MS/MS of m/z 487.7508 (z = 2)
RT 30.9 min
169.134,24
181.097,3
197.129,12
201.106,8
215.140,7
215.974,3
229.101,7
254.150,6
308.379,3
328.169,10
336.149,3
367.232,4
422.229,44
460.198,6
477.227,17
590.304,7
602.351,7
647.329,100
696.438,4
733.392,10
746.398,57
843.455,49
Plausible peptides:
1. MPVGINMGR, probability 0.99
Modified residues: none; Formula: C40H71N13O11S2; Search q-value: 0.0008; Organism: Arabidopsis thaliana; Termini: one end was not made by the enzyme; Residues the ladder does not order: N6-R9
Interpreted peaks:
  169.134 int. PV-28
  197.129 int. PV
  201.106 a2
  229.101 b2
  254.150 int. PVG
  328.169 b3
  367.232 int. PVGI
  422.229 y8^2
  460.198 y4-17
  477.227 y4
  590.304 y5
  647.329 y6
  746.398 y7
  843.455 y8

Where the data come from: Sampled organism(s): Arabidopsis thaliana. The study maps the protein interaction landscape of the plant SnRK1 kinase complex in Arabidopsis. This part holds affinity purification–mass spectrometry runs of GSrhino-tagged SnRK1 subunits and interactors, expressed in cell cultures or seedlings, with some experiments using DSP cross-linking or digitonin. Digestion protease: trypsin.